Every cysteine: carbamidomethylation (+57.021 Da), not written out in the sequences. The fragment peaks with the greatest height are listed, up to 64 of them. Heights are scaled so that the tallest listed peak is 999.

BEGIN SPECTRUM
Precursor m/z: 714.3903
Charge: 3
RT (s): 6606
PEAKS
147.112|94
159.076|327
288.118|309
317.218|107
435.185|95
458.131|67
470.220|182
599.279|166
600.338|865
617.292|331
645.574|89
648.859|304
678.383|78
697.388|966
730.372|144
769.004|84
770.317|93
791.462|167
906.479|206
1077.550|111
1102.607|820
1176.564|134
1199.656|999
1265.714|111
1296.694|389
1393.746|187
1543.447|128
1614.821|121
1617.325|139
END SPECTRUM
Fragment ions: 147.11 = y1, 159.08 = b2, 288.12 = b3, 317.22 = y3, 435.19 = b4, 600.34 = y11²⁺, 617.29 = b6-H2O, 648.86 = y12²⁺, 678.38 = y6, 697.39 = y13²⁺, 730.37 = b7-H2O, 791.46 = y7, 906.48 = y8, 1102.61 = y10, 1199.66 = y11, 1296.69 = y12, 1393.75 = y13
Interpretation: SAEFISIPPPPVDLFVDAVK
Conf.: very high
Calculated mass: 2140.1456 Da
Error: +1.6 ppm
Explained intensity: 82%
Species: Sordaria macrospora
Neutral mass: 2140.149 Da
Termini: one end was not made by the enzyme

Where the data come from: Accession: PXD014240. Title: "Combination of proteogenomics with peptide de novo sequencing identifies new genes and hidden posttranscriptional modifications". Biological source: Sordaria macrospora. The protease used was trypsin.